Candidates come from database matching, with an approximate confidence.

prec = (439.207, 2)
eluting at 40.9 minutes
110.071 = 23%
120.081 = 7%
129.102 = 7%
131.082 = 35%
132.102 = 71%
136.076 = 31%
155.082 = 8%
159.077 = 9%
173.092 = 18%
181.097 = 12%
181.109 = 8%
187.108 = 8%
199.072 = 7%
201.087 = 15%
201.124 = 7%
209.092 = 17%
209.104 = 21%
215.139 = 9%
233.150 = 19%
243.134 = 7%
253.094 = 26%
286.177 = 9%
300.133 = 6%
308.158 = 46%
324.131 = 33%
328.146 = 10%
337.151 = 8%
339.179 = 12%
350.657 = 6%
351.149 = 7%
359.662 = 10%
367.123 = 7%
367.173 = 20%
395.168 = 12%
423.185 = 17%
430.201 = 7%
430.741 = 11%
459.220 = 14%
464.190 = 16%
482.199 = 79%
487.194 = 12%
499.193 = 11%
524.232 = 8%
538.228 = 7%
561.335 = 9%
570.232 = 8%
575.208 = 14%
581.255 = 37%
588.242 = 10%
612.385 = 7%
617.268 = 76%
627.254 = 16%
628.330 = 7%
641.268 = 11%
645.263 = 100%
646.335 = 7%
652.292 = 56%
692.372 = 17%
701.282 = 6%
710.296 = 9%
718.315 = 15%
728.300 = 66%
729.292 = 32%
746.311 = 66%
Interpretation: SAAHDYTL, probability 0.98
Modifications: none
Molecular formula: C38H56N10O14
Cleavages seen: 5 of 7
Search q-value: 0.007
Source protein: Tyrosine-protein phosphatase non-receptor type 11 (PTPN11, Q06124)
Location: 391-398
Measured neutral mass: 876.399 Da
Stretches of unproven order: S1-A2, A3-H4
Ions assigned: y1 (132.102); y2 (233.150); b2 (159.077); b4 (367.173); b5 (482.199); b6 (645.263); b7 (746.311); y2-H2O (215.139); b5-H2O (464.190); b6-H2O (627.254); b7-H2O (728.300); a2 (131.082); a4 (339.179); a6 (617.268); a7 (718.315); precursor-H2O(2+) (430.201); int(AH-CO) (181.109); int(AH) (209.104); int(HD) (253.094); int(AHD) (324.131); int(AAHD) (395.168); int(AHDY) (487.194); imm(H) (110.071); imm(Y) (136.076)

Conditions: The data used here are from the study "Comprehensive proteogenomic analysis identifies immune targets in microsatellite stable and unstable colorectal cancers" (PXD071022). The sample originates from Homo sapiens. The sample: material: primary tumor tissue (large intestine); clinical group: colorectal adenocarcinoma; extract: HLA class I peptides (W6/32 immunoprecipitation). Protease treatment was omitted before the peptides were measured. Spectrometer: Orbitrap Ascend.